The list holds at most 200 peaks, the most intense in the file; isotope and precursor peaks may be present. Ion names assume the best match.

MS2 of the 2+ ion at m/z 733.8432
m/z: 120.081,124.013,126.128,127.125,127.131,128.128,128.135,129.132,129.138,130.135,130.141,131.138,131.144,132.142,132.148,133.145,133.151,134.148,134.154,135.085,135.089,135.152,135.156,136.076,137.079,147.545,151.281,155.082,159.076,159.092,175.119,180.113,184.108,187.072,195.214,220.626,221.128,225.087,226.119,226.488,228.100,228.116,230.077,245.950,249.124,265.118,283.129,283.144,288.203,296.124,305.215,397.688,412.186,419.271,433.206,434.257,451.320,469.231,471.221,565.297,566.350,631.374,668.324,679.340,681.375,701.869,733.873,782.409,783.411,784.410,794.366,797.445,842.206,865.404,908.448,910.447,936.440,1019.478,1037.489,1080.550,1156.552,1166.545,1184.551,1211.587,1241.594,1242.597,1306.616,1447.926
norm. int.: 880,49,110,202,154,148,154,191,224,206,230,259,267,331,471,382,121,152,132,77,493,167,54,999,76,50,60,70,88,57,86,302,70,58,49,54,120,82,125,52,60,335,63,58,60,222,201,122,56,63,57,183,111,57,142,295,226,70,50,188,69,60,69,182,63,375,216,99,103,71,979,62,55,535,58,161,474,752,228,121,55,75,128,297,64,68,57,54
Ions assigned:
y2 283.129
b1 434.257
b2 565.297
b3 679.340
b4 794.366
b5 865.404
b6 936.440
b7 1037.489
b8 1184.551
y2-H2O 265.118
y3-H2O 412.186
b7-H2O 1019.478
b8-H2O 1166.545
a6 908.448
int. DA-CO 159.076
int. DA 187.072
int. TF-CO 221.128
int. ND 230.077
int. TF 249.124
immonium F 120.081
immonium Y 136.076
intact tag 305.215
reporter ion 126.128
reporter ion 127.125
reporter ion 127.131
reporter ion 128.128
reporter ion 128.135
reporter ion 129.132
reporter ion 129.138
reporter ion 130.135
reporter ion 130.141
reporter ion 131.138
reporter ion 131.144
reporter ion 132.142
reporter ion 132.148
reporter ion 133.145
reporter ion 133.151
reporter ion 134.148
reporter ion 134.154
reporter ion 135.152
reporter ion 135.156
immonium Y 13C 137.079
Likeliest peptide: [TMTpro]-EMNDAATFYT (prob. 0.99)
Elemental formula: C58[13C]7H96N12[15N]2O22S | Monoisotopic mass: 1465.6720 Da | Precursor error: -0.1 ppm | Intensity explained: 67% | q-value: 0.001 | Protein: Adenylyl cyclase-associated protein 2 (Cap2, Q9CYT6) | Position in protein: 158-167 | Order not shown by the fragments: Y9-T10

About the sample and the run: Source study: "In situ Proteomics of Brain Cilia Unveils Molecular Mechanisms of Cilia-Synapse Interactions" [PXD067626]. Sample source (organism): Mus musculus. Experimental condition: extract: streptavidin-enriched biotinylated proteins; fraction: fraction 3. The enzyme used for digestion was trypsin. The spectra were recorded with HCD fragmentation.